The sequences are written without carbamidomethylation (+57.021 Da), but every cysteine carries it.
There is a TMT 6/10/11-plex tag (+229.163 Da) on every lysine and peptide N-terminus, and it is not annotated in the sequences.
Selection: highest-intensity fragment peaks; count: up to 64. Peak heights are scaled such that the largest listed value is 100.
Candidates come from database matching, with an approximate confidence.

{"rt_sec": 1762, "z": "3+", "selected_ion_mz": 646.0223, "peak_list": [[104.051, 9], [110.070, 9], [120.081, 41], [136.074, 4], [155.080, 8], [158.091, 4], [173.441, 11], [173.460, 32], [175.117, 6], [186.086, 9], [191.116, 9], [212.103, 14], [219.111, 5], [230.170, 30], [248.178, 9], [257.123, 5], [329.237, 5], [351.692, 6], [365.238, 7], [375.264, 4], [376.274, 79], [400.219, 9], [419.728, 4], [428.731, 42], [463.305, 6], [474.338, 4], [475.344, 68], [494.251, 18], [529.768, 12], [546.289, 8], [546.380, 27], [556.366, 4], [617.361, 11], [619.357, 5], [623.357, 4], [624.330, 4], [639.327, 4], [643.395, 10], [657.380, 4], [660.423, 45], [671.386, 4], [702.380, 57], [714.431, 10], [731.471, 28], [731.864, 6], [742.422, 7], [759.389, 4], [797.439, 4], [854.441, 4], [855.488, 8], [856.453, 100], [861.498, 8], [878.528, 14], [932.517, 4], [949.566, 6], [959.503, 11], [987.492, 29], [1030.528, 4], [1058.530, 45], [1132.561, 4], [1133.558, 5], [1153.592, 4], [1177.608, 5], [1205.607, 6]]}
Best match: VCGVGPGMAFANAVK
Estimated confidence: 0.99
Modified residues: only the fixed ones
Precursor mass error: -1.3 ppm
Matched intensity: 69%
Cleavages seen: 11 of 14
Observed mass: 1935.045 Da
Order not shown by the fragments: C2-G3, V4-G5, P6-G7
Annotation: 104.051 imm M, 120.081 imm F, 155.080 int. GP, 158.091 int. AN-CO, 186.086 int. AN, 191.116 int. AF-CO, 212.103 int. GPG, 219.111 int. AF, 230.170 whole tag, 257.123 int. ANA, 329.237 b1, 376.274 y1, 475.344 y2, 546.289 b3, 546.380 y3, 643.395 y4-NH3, 660.423 y4, 702.380 b5, 714.431 y5-NH3, 856.453 b7, 861.498 y6-NH3, 878.528 y6, 949.566 y7, 959.503 a8, 987.492 b8, 1058.530 b9, 1177.608 a10, 1205.607 b10

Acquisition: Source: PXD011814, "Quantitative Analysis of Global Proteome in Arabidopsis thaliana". The sample was prepared from Arabidopsis thaliana. Sample conditions: material: seedling. Digest: trypsin. Run on Q Exactive, fragmented with HCD.